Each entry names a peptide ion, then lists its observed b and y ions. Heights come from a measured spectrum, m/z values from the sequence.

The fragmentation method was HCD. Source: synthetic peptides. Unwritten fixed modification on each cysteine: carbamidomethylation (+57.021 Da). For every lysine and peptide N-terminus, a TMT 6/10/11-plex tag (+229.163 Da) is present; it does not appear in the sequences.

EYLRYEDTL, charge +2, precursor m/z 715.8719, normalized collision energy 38
132.102 [4] y1
233.150 [13] y2
359.213 [25] b1
396.234 [17] b4^2
477.766 [3] b5^2
522.276 [25] b2
542.287 [16] b6^2
599.801 [100] b7^2
635.360 [18] b3
650.325 [8] b8^2
796.384 [3] y6
909.468 [5] y7
1072.531 [9] y8

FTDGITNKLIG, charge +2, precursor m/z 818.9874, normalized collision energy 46
377.239 [42] b1
387.258 [1] y5^2
478.286 [18] b2
593.313 [100] b3
650.335 [69] b4
659.465 [11] y4
668.387 [9] b8^2
724.929 [3] b9^2
763.419 [29] b5
773.508 [6] y5
864.466 [13] b6
874.556 [8] y6
978.509 [19] b7
1044.661 [5] y8

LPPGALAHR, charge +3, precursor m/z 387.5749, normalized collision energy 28
156.593 [5] y2^2
175.119 [16] y1
192.111 [6] y3^2
248.653 [12] y4^2
284.172 [5] y5^2
312.178 [18] y2
343.254 [100] b1
361.209 [1] y7^2
383.215 [62] y3
409.735 [4] y8^2
440.307 [8] b2
496.299 [33] y4
567.336 [13] y5
594.381 [47] b4
624.358 [37] y6
665.418 [42] b5
721.410 [11] y7
778.502 [2] b6
849.540 [1] b7

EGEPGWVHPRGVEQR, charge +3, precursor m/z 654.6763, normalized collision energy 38
175.119 [50] y1
303.178 [100] y2
359.213 [18] b1
416.234 [7] b2
421.236 [21] y7^2
489.765 [8] y8^2
531.289 [3] y4
539.299 [11] y9^2
545.277 [68] b3
561.282 [9] b8^2
588.310 [19] y5
632.339 [4] y10^2
642.330 [3] b4
687.859 [4] b10^2
699.351 [34] b5
709.376 [70] y12^2
716.370 [5] b11^2
765.904 [7] b12^2
773.897 [3] y13^2
802.408 [24] y14^2
830.426 [45] b13^2
841.464 [9] y7
885.430 [45] b6
894.455 [16] b14^2
984.499 [32] b7
1121.558 [5] b8